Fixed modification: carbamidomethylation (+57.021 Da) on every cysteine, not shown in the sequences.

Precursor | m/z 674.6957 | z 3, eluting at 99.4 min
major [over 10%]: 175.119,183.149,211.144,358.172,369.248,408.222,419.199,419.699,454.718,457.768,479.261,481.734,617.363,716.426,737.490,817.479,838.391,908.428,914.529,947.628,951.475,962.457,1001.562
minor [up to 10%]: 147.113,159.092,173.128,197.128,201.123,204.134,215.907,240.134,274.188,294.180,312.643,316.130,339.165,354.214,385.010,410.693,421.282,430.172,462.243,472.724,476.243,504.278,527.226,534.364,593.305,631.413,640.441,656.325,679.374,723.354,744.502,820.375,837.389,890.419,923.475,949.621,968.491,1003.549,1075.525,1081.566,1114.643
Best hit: [Acetyl]-LCNPPVNAISPTVITEVR - 0.80 / another sequence or form - 0.20
Precursor neutral mass: 2021.065 Da
Fragment annotation: 175.119: y1 | 274.188: y2 | 294.180: internal PPV | 316.130: b2 | 408.222: internal NPPV | 430.172: b3 | 457.768: y8^2+ | 479.261: internal PPVNA | 504.278: y4 | 527.226: b4 | 617.363: y5 | 716.426: y6 | 723.354: b6 | 817.479: y7 | 820.375: b7-NH3 | 837.389: b7 | 890.419: b8-H2O | 908.428: b8 | 914.529: y8 | 1001.562: y9 | 1114.643: y10

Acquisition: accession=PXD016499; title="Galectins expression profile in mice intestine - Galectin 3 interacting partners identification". The sample was taken from Mus musculus. Recorded for this sample: strain: C57BL/6; material: jejunum enterocytes. The peptides come from proteins digested with trypsin. For these spectra the fragmentation method was HCD.